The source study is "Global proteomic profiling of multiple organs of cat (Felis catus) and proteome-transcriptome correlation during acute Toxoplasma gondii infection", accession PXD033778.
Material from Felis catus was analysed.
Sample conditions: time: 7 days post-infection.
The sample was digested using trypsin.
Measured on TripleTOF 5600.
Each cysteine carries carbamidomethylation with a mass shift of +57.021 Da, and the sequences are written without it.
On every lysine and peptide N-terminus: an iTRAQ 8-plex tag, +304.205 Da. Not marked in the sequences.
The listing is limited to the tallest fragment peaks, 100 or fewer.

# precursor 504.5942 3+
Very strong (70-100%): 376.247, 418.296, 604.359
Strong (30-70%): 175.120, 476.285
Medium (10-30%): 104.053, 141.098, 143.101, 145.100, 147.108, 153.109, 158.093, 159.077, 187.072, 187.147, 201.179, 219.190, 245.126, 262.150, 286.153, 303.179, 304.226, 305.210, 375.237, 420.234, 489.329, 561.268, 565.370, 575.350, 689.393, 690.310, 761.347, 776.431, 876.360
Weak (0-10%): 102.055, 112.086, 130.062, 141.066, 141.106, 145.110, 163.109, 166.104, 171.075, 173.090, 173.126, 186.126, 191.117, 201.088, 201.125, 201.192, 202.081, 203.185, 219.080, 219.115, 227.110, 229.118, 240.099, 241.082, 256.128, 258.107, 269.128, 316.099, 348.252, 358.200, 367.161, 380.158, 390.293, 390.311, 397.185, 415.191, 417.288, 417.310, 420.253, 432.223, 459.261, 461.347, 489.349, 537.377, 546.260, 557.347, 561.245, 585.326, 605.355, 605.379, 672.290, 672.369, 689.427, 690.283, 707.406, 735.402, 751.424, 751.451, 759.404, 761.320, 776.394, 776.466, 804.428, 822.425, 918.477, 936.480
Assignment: LFADAEEEQR (99%)
Modified residues: only the fixed ones | Monoisotopic mass: 1510.7570 Da | Precursor mass error: +2.5 ppm | Share of listed intensity explained: 26% | Bond coverage: 9 of 9 | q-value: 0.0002 | Protein: Vesicle-fusing ATPase (NSF, A0ABI7Y1H0) | Organism: Felis catus | Order not fixed by the main ion series: none
Fragment ions:
- immonium E, 102.055
- immonium R-17, 112.086
- y1-17, 158.093
- y1, 175.120
- y2-17, 286.153
- y2, 303.179
- a1, 390.311
- y3-17, 415.191
- b1, 418.296
- y3, 432.223
- a2, 537.377
- y4, 561.268
- b2, 565.370
- y5-18, 672.290
- y5, 690.310
- b4, 751.424
- y6, 761.347
- y7, 876.360